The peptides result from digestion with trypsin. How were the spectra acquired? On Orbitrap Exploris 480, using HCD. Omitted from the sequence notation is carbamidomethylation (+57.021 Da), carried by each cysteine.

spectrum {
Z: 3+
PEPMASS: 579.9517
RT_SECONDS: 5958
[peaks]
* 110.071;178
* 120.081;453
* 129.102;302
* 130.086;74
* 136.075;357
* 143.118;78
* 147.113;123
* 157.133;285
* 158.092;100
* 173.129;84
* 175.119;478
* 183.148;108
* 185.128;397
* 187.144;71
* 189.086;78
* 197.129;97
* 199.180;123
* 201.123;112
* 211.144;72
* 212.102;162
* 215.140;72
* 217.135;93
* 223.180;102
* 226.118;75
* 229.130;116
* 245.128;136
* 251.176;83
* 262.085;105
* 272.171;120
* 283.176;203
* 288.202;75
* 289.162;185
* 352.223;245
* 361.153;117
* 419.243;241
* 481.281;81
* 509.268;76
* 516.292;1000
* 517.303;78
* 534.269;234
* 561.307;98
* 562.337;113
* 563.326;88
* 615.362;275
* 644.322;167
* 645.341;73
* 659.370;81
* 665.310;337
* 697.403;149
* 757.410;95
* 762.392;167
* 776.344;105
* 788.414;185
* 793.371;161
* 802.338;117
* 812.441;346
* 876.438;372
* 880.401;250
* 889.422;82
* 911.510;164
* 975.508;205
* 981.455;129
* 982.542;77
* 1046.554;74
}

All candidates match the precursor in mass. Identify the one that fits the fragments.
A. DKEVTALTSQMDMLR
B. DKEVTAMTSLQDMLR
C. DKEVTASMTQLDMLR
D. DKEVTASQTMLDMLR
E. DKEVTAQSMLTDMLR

A

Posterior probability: 98%
Ions assigned: y1-NH3 158.092; y1 175.119; b2-H2O 226.118; y2 288.202; y3 419.243; y4 534.269; b6 644.322; y5 665.310; b7 757.410; y6-NH3 776.344; y6 793.371; y7 880.401; y8 981.455